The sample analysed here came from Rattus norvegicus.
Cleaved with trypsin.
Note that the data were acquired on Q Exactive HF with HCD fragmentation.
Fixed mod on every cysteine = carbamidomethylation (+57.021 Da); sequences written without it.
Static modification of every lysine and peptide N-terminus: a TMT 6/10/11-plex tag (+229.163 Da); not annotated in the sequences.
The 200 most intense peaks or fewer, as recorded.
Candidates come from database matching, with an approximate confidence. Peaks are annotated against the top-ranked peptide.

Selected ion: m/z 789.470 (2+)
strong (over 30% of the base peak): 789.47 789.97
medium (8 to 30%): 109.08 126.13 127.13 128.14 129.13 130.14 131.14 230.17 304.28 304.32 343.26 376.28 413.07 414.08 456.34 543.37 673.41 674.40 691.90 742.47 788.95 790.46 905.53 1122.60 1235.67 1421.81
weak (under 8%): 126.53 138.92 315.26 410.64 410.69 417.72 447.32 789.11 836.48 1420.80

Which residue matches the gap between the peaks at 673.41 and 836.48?
The residue matching the gap of 163.07 is tyrosine (Y), residue mass 163.06.

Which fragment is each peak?
376.28 is y1 | 447.32 is y2 | 673.41 is y4 | 836.48 is y5 | 1122.60 is y8 | 343.26 is b1 | 456.34 is b2 | 543.37 is b3 | 742.47 is b5 | 905.53 is b6 | 315.26 is a1 | 789.47 is precursor(2+) | 230.17 is tag ion | 126.13 is reporter ion | 127.13 is reporter ion | 128.14 is reporter ion | 129.13 is reporter ion | 130.14 is reporter ion | 131.14 is reporter ion | 789.97 is precursor(2+) iso1

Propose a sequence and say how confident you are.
{"IISQAYPEAK": "99%"}

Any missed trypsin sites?
Zero.

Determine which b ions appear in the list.
b1, b2, b3, b5 and b6.

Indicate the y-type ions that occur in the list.
y1, y2, y4, y5 and y8.

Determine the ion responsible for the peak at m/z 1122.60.
It is y8 at m/z 1122.60: the last 8 residues (SQAYPEAK), charge 1+.